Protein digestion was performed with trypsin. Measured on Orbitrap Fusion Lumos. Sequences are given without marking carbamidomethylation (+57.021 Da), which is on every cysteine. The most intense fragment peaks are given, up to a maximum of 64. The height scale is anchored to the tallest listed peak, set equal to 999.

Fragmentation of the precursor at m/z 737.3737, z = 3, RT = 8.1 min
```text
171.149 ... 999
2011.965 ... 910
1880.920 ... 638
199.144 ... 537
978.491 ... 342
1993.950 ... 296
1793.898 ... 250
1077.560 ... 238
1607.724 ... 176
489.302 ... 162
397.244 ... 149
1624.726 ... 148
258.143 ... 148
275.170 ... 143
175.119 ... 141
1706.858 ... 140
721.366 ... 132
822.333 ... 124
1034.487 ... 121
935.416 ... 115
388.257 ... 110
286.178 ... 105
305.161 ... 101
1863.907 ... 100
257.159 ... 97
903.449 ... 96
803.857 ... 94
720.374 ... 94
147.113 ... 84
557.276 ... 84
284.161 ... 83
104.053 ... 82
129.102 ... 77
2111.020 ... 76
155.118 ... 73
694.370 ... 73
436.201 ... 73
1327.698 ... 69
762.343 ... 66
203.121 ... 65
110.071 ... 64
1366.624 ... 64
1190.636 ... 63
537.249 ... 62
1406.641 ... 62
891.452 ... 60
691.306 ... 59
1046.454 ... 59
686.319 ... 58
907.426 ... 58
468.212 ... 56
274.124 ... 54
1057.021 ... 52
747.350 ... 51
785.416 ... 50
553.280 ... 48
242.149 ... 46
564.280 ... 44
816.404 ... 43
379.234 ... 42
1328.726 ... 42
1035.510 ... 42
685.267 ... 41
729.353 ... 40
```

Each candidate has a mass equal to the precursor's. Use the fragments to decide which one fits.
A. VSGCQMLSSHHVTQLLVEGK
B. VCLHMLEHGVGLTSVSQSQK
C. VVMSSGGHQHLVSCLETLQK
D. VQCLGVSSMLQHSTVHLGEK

Final answer: C, VVMSSGGHQHLVSCLETLQK.

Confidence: 99%
Assignments: 104.05 [imm M], 110.07 [imm H], 129.10 [y(1)-H2O], 147.11 [y(1)], 171.15 [a(2)], 199.14 [b(2)], 242.15 [int(LQ)], 257.16 [y(2)-H2O], 258.14 [y(2)-NH3], 274.12 [int(CL)], 275.17 [y(2)], 388.26 [y(3)], 489.30 [y(4)], 891.45 [y(7)], 978.49 [y(8)], 1077.56 [y(9)], 1190.64 [y(10)], 1327.70 [y(11)], 1706.86 [y(15)], 1793.90 [y(16)], 1863.91 [y(17)-NH3], 1880.92 [y(17)], 1993.95 [y(18)-H2O], 2011.97 [y(18)], 2111.02 [y(19)]